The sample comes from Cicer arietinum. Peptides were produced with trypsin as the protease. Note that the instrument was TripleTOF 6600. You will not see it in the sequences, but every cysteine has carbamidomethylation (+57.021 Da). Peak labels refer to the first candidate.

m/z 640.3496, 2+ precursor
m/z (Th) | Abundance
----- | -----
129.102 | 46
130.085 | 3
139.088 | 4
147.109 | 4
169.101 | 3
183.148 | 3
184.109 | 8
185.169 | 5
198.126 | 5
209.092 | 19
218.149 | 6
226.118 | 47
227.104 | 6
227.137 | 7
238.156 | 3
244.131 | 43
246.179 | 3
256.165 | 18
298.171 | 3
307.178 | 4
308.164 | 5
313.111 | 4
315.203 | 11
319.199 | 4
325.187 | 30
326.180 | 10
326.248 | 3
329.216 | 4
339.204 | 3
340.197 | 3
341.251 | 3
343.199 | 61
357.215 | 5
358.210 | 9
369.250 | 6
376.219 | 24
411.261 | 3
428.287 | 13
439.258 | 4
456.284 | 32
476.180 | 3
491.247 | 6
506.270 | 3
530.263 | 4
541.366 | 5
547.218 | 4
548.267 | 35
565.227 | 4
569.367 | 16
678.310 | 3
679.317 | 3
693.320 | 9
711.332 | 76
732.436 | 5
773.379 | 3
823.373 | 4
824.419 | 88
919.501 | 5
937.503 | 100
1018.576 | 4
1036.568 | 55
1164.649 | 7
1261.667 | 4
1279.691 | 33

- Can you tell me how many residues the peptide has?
  Its length is 12 residues.

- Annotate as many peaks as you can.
  218.149	y2 +AK
319.199	y3 +T
376.219	y4 +G
491.247	y5 +D
548.267	y6 +G
711.332	y7 +Y
824.419	y8 +I
937.503	y9 +I
1036.568	y10 +V
244.131	b2 +DK
343.199	b3 +V
456.284	b4 +I
569.367	b5 +I
732.436	b6 +Y
129.102	y1-18
130.085	y1-17
358.210	y4-18
530.263	y6-18
693.320	y7-18
919.501	y9-18
226.118	b2-18
227.104	b2-17
325.187	b3-18
439.258	b4-17
315.203	a3
428.287	a4
1279.691	parent

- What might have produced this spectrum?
  DKVIIYGDGTAK
Confidence in the match: confident
Close rivals: none found

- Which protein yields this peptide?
  Isoflavone reductase-like protein (LOC101500862, A0A1S2Y8F1), residues 176 to 187.